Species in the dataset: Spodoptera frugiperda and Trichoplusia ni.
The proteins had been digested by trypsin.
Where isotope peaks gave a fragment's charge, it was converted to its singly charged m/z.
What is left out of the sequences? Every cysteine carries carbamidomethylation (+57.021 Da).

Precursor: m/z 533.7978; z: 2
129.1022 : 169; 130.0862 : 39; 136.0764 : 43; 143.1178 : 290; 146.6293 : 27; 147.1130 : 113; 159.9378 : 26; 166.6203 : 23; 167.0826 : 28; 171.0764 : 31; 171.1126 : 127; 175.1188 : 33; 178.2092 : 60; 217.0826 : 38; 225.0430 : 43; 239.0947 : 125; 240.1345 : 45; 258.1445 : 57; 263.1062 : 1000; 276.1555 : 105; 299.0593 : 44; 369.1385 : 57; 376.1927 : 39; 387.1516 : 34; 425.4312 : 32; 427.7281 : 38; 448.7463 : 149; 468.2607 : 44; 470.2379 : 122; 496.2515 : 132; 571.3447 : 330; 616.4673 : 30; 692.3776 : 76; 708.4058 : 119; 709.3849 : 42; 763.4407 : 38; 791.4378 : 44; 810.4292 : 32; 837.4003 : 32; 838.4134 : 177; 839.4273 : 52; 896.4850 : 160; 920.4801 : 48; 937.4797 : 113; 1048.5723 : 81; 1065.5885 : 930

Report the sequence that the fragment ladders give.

For precursor m/z 533.7978 and charge 2+: neutral mass 1065.581 Da.

y ladder, starting at 19.018 for water plus a proton, read from the C-terminus:
y1 147.1130: +128.0952 = K
y2 276.1555: +129.0425 = E
y(n) 571.3447: +295.1892 = an open gap
y(n) 708.4058: +137.0611 = H
y(n) 896.4850: +188.0792 = possibly G + M, or S + T
The whole peptide (MH+) lies 170.10 above the last y ion, matching possibly A + V, or G + L/I

In the b series, reading runs from the N-terminus and begins at a proton (1.007):
b2 171.1126: +170.1053 = possibly A + V, or G + L/I
b3 258.1445: +87.0319 = S
b5 496.2515: +238.1070 = possibly H + T
b7 692.3776: +196.1261 = possibly P + V
b8 791.4378: +99.0602 = V
b9 920.4801: +129.0423 = E
From: last b ion; to: whole peptide (MH+ - H2O); difference: 128.10 = K

Across the two ladders, b 258.1445 to the complement of y 708.4058: 101.05 = T

That gives [170.1053]STH[196.1261]VEK; these steps do not settle the rest.

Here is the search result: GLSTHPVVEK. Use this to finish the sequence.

170.1053 = GL (calculated 170.106)
196.1261 = PV (calculated 196.121)
The whole peptide comes to 1065.582 Da, against 1065.581 measured.

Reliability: 99%
Marked peaks:
147.1130 y1
276.1555 y2
571.3447 y5
708.4058 y6
896.4850 y8
448.7463 y8^2+
171.1126 b2
258.1445 b3
496.2515 b5
692.3776 b7
791.4378 b8
920.4801 b9
129.1022 y1-H2O
130.0862 y1-NH3
240.1345 b3-H2O
143.1178 a2